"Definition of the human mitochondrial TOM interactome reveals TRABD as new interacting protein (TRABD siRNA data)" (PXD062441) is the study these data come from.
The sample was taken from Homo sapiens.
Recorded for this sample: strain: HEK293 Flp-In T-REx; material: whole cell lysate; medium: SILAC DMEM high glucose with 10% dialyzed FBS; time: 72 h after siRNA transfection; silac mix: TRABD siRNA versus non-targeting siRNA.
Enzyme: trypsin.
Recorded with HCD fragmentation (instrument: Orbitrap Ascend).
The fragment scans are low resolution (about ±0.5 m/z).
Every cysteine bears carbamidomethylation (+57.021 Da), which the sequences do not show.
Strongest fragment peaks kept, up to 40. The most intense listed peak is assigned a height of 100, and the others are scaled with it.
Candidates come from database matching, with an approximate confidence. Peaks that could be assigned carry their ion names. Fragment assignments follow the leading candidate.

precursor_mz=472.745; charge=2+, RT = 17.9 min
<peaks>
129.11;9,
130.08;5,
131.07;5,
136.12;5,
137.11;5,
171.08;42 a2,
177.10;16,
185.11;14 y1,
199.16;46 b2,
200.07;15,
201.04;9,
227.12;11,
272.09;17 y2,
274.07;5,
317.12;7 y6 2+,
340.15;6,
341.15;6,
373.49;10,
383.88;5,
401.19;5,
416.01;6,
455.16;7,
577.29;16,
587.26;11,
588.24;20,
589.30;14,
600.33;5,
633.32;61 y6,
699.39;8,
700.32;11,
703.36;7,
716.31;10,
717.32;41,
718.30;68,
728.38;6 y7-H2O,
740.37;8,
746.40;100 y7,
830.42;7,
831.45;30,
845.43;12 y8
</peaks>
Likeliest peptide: VVLCGGSSR[+10.0083], almost certain, 99%
Modified residues: a heavy SILAC label on R9
Monoisotopic mass: 943.4785 Da
Intensity explained: 44%
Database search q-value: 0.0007
Measured neutral mass: 943.475 Da